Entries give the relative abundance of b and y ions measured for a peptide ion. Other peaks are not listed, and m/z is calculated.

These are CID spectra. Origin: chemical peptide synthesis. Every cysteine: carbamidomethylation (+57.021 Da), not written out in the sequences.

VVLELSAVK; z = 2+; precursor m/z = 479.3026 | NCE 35
147.11 = 20 (y1)
199.14 = 380 (b2)
246.18 = 30 (y2)
312.23 = 50 (b3)
317.22 = 50 (y3)
380.23 = 90 (y7 2+)
404.25 = 60 (y4)
441.27 = 50 (b4)
517.33 = 60 (y5)
554.35 = 30 (b5)
641.39 = 40 (b6)
646.38 = 110 (y6)
712.42 = 40 (b7)
759.46 = 1000 (y7)
811.49 = 60 (b8)
858.53 = 30 (y8)

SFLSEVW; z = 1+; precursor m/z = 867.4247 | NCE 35
304.17 = 10 (y2)
348.19 = 40 (b3)
433.21 = 60 (y3)
435.22 = 20 (b4)
520.24 = 50 (y4)
564.27 = 160 (b5)
633.32 = 40 (y5)
663.33 = 1000 (b6)

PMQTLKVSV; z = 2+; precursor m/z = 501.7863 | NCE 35
205.12 = 356 (y2)
216.64 = 68 (y4 2+)
229.10 = 559 (b2)
273.19 = 34 (y5 2+)
304.19 = 68 (y3)
323.71 = 220 (y6 2+)
350.20 = 34 (b6 2+)
357.16 = 576 (b3)
387.74 = 169 (y7 2+)
399.73 = 288 (b7 2+)
432.28 = 390 (y4)
443.25 = 593 (b8 2+)
453.26 = 169 (y8 2+)
458.21 = 271 (b4)
545.37 = 237 (y5)
571.29 = 407 (b5)
646.41 = 729 (y6)
699.39 = 237 (b6)
774.47 = 1000 (y7)
798.45 = 542 (b7)
885.49 = 186 (b8)
905.51 = 220 (y8)

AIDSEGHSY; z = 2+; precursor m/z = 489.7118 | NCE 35
182.08 = 30 (y1)
185.13 = 230 (b2)
269.11 = 20 (y2)
300.16 = 100 (b3)
387.19 = 40 (b4)
397.65 = 40 (y7 2+)
399.17 = 20 (b8 2+)
406.17 = 10 (y3)
454.19 = 30 (y8 2+)
463.19 = 170 (y4)
516.23 = 80 (b5)
592.24 = 70 (y5)
679.27 = 200 (y6)
710.31 = 20 (b7)
794.30 = 1000 (y7)
797.34 = 30 (b8)

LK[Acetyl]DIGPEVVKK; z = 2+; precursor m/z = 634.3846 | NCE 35
275.21 = 80 (y2)
284.20 = 310 (b2)
285.17 = 30 (b5 2+)
333.69 = 10 (b6 2+)
374.28 = 90 (y3)
399.22 = 500 (b3)
435.28 = 10 (y8 2+)
447.75 = 20 (b8 2+)
473.34 = 70 (y4)
492.79 = 20 (y9 2+)
497.28 = 10 (b9 2+)
512.31 = 140 (b4)
561.33 = 50 (b10 2+)
569.33 = 110 (b5)
577.84 = 380 (y10 2+)
602.39 = 520 (y5)
666.38 = 40 (b6)
699.44 = 190 (y6)
756.46 = 680 (y7)
795.42 = 50 (b7)
869.55 = 480 (y8)
894.49 = 110 (b8)
984.57 = 1000 (y9)
993.56 = 160 (b9)
1121.66 = 130 (b10)
1154.68 = 10 (y10)

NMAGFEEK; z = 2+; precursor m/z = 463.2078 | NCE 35
246.09 = 330 (b2)
276.16 = 20 (y2)
317.13 = 150 (b3)
374.15 = 20 (b4)
405.20 = 30 (y3)
406.19 = 50 (y7 2+)
521.22 = 10 (b5)
552.27 = 30 (y4)
609.29 = 330 (y5)
650.26 = 10 (b6)
680.33 = 1000 (y6)
779.30 = 20 (b7)

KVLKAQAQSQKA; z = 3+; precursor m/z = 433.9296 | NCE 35
218.15 = 300 (y2)
228.17 = 200 (b2)
334.73 = 200 (b6 2+)
341.25 = 300 (b3)
346.21 = 100 (y3)
370.24 = 200 (b7 2+)
380.70 = 100 (y7 2+)
416.22 = 500 (y8 2+)
469.35 = 200 (b4)
477.79 = 200 (b9 2+)
480.27 = 900 (y9 2+)
541.82 = 1000 (b10 2+)
561.30 = 300 (y5)
605.87 = 700 (b11 2+)
632.34 = 300 (y6)
668.45 = 100 (b6)
831.43 = 400 (y8)

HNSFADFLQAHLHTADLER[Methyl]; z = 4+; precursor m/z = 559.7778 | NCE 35
189.13 = 130 (y1)
243.61 = 50 (b4 2+)
252.11 = 110 (b2)
273.65 = 10 (y4 2+)
279.13 = 20 (b5 2+)
285.82 = 50 (y7 3+)
318.18 = 70 (y2)
323.51 = 10 (y8 3+)
336.64 = 80 (b6 2+)
339.14 = 50 (b3)
359.69 = 80 (y6 2+)
369.20 = 40 (y9 3+)
392.88 = 50 (y10 3+)
410.17 = 200 (b7 2+)
423.53 = 190 (b11 3+)
428.22 = 160 (y7 2+)
431.26 = 290 (y3)
435.56 = 50 (y11 3+)
461.23 = 100 (b12 3+)
466.72 = 160 (b8 2+)
473.26 = 240 (y12 3+)
484.76 = 130 (y8 2+)
486.21 = 240 (b4)
506.91 = 250 (b13 3+)
522.28 = 930 (y13 3+)
530.75 = 340 (b9 2+)
540.60 = 720 (b14 3+)
546.29 = 550 (y4)
553.29 = 330 (y9 2+)
566.26 = 20 (b10 2+)
584.30 = 50 (y15 3+)
588.81 = 800 (y10 2+)
602.62 = 380 (b16 3+)
617.33 = 220 (y5)
633.32 = 70 (y16 3+)
634.79 = 440 (b11 2+)
640.31 = 120 (b17 3+)
652.84 = 1000 (y11 2+)
662.33 = 410 (y17 3+)
672.27 = 870 (b6)
683.33 = 160 (b18 3+)
691.34 = 110 (b12 2+)
700.35 = 330 (y18 3+)
709.38 = 310 (y12 2+)
718.37 = 220 (y6)
759.87 = 210 (b13 2+)
782.92 = 250 (y13 2+)
810.39 = 20 (b14 2+)
819.34 = 680 (b7)
840.43 = 250 (y14 2+)
845.91 = 20 (b15 2+)
855.43 = 140 (y7)
875.95 = 90 (y15 2+)
903.42 = 30 (b16 2+)
932.43 = 110 (b8)
949.48 = 50 (y16 2+)
968.52 = 40 (y8)
1060.48 = 20 (b9)
1131.52 = 20 (b10)

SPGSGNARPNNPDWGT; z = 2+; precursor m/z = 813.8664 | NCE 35
329.15 = 20 (b4)
363.17 = 60 (y3)
364.18 = 10 (b8 2+)
500.21 = 20 (b6)
526.75 = 40 (b11 2+)
571.25 = 30 (b7)
575.25 = 410 (y5)
632.79 = 340 (b13 2+)
689.29 = 60 (y6)
693.31 = 20 (y13 2+)
721.82 = 80 (y14 2+)
725.83 = 1000 (b14 2+)
727.35 = 500 (b8)
754.34 = 590 (b15 2+)
770.35 = 50 (y15 2+)
900.38 = 370 (y8)
938.44 = 110 (b10)
1052.49 = 730 (b11)
1056.49 = 110 (y9)
1127.52 = 50 (y10)
1241.57 = 30 (y11)
1264.57 = 320 (b13)
1298.59 = 50 (y12)
1385.62 = 20 (y13)
1442.64 = 40 (y14)

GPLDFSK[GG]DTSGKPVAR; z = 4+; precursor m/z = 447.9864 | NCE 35
155.08 = 70 (b2)
173.12 = 30 (y3 2+)
175.12 = 10 (y1)
221.64 = 70 (y4 2+)
246.16 = 20 (y2)
268.17 = 50 (b3)
272.50 = 20 (y8 3+)
285.69 = 10 (y5 2+)
314.20 = 30 (y6 2+)
345.22 = 30 (y3)
357.72 = 180 (y7 2+)
383.19 = 180 (b4)
391.55 = 170 (y10 3+)
408.24 = 250 (y8 2+)
420.56 = 190 (y11 3+)
430.22 = 160 (b7 2+)
442.28 = 230 (y4)
465.75 = 280 (y9 2+)
469.58 = 590 (y12 3+)
487.73 = 60 (b8 2+)
507.93 = 390 (y13 3+)
515.26 = 30 (b14 3+)
530.26 = 80 (b5)
538.26 = 50 (b9 2+)
545.62 = 1000 (y14 3+)
570.37 = 100 (y5)
577.97 = 50 (y15 3+)
581.77 = 20 (b10 2+)
586.82 = 140 (y10 2+)
617.29 = 30 (b6)
627.39 = 20 (y6)
630.34 = 90 (y11 2+)
674.33 = 20 (b12 2+)
703.87 = 70 (y12 2+)
722.86 = 120 (b13 2+)
761.39 = 20 (y13 2+)

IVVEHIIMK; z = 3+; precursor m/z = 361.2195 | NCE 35
213.16 = 100 (b2)
321.19 = 20 (y5 2+)
385.72 = 10 (y6 2+)
391.24 = 10 (y3)
435.25 = 1000 (y7 2+)
484.78 = 240 (y8 2+)
641.38 = 20 (y5)